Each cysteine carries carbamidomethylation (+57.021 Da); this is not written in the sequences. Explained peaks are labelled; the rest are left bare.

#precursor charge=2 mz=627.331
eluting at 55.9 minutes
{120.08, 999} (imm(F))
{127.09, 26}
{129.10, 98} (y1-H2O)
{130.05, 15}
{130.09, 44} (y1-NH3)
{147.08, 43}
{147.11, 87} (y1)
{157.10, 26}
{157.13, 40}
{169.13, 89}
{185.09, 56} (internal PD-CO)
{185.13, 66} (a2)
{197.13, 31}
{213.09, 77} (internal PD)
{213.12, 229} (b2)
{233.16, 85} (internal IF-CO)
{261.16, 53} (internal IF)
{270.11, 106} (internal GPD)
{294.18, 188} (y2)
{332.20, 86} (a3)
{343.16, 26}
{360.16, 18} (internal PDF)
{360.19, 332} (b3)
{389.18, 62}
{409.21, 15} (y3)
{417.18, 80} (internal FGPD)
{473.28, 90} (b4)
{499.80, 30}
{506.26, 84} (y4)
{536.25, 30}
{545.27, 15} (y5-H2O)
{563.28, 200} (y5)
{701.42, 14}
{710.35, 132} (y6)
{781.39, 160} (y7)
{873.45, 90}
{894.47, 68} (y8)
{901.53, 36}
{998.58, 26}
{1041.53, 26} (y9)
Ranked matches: {"[Acetyl]-GIFLAFGPDFK": "firm"}
Monoisotopic mass: 1252.6492 Da | Explained intensity: 85% | Cleavages seen: 9 of 10 | Species: Homo sapiens | Precursor neutral mass: 1252.647 Da

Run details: Species of origin: Homo sapiens. Sample details: run type: fraction series; material: post-mortem brain tissue; clinical group: dementia; fraction: ERLIC fraction 04. Protease: trypsin. The spectra were recorded with HCD fragmentation.